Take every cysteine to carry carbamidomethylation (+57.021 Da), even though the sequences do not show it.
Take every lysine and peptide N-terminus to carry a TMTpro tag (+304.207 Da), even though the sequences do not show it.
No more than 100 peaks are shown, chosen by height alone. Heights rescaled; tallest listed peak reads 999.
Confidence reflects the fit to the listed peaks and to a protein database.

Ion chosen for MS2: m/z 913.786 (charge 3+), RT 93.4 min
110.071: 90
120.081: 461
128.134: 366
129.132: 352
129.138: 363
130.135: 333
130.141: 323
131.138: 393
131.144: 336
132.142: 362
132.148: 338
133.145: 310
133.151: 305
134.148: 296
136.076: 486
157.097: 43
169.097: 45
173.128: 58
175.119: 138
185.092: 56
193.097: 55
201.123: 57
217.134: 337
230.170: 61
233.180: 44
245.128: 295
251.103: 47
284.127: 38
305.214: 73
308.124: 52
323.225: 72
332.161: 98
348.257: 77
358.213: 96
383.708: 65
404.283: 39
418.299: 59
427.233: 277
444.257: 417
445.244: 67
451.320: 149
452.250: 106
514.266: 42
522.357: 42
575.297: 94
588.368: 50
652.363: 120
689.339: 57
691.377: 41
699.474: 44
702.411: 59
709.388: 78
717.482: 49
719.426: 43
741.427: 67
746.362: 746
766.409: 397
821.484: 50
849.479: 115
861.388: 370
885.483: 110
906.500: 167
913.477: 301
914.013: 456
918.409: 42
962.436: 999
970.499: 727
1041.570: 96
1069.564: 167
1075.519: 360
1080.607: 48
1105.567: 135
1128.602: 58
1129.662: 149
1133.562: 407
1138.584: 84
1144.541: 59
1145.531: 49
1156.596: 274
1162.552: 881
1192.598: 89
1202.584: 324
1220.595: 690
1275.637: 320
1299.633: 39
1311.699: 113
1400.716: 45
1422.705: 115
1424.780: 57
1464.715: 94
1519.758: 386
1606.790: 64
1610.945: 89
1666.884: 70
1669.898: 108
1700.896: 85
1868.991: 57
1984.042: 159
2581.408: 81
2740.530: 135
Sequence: M(ox)LSGGFGYSPFLSITDGNMPATR
ID confidence: 0.99
Molecular formula: C115[13C]7H188N28[15N]2O37S2 | Calculated mass: 2738.3369 Da | Bond coverage: 18 of 22 | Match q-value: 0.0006 | Organism: Rattus norvegicus | Measured neutral mass: 2738.336 Da
Peak assignments: 175.119 -> y1 +R; 444.257 -> y4 +PAT; 575.297 -> y5 +M; 689.339 -> y6 +N; 746.362 -> y7 +G; 861.388 -> y8 +D; 962.436 -> y9 +T; 1075.519 -> y10 +I; 1162.552 -> y11 +S; 1275.637 -> y12 +L; 1422.705 -> y13 +F; 1519.758 -> y14 +P; 1606.790 -> y15 +S; 452.250 -> b1 +M(ox); 652.363 -> b3 +LS; 709.388 -> b4 +G; 766.409 -> b5 +G; 970.499 -> b7 +FG; 1133.562 -> b8 +Y; 1220.595 -> b9 +S; 1464.715 -> b11 +PF; 427.233 -> y4-NH3; 588.368 -> b3-CH4SO; 691.377 -> b4-H2O; 702.411 -> b5-CH4SO; 849.479 -> b6-CH4SO; 906.500 -> b7-CH4SO; 1069.564 -> b8-CH4SO; 1156.596 -> b9-CH4SO; 1202.584 -> b9-H2O; 1299.633 -> b10-H2O; 1400.716 -> b11-CH4SO; 1105.567 -> a8; 1192.598 -> a9; 157.097 -> int SP-CO; 169.097 -> int PA; 173.128 -> int LS-CO; 185.092 -> int SP; 201.123 -> int LS; 217.134 -> int PF-CO; 245.128 -> int PF; 251.103 -> int YS; 308.124 -> int GYS; 332.161 -> int SPF; 358.213 -> int PFL; 445.244 -> int SPFL; 120.081 -> Imm-F; 136.076 -> Imm-Y; 305.214 -> intact tag; 128.134 -> tag reporter; 129.132 -> tag reporter; 129.138 -> tag reporter; 130.135 -> tag reporter; 130.141 -> tag reporter; 131.138 -> tag reporter; 131.144 -> tag reporter; 132.142 -> tag reporter; 132.148 -> tag reporter; 133.145 -> tag reporter; 133.151 -> tag reporter; 134.148 -> tag reporter

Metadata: Sample species: Rattus norvegicus. The sample: material: hippocampus; time: aged (70 weeks old at start); tmt mix: ethanol gavage and water gavage rats; fraction: 13. Peptides were generated by digestion with trypsin. Instrument | Q Exactive HF.